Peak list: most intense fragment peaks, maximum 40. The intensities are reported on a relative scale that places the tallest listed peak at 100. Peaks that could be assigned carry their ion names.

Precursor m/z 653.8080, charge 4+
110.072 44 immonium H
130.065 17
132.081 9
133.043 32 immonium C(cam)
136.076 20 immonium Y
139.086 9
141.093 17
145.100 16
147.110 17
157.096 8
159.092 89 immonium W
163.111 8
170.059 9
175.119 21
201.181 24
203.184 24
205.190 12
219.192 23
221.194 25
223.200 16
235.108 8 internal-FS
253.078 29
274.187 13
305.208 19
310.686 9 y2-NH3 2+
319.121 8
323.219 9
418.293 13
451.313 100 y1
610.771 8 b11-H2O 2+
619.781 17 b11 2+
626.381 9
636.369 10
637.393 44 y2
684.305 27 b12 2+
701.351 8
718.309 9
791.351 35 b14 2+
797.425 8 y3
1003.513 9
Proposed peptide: FPDHYVHLGGDEVDFSC[Carbamidomethyl]WK[iTRAQ8plex] 90%
Modifications: carbamidomethylation on C17 and an iTRAQ 8-plex tag on K19
Formula: C113[13C]7H166N29[15N]O34S
Calculated mass: 2611.2109 Da
Matched intensity: 53%
Bonds covered: 6 of 18
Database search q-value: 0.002
Neutral mass: 2611.203 Da

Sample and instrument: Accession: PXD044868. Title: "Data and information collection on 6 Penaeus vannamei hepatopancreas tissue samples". In terms of species, the sample is from Penaeus vannamei. Conditions of this sample: material: hepatopancreas; treatment: white spot syndrome virus infection; time: 12 h post infection. The protease here was trypsin. For these measurements the instrument was Q Exactive HF.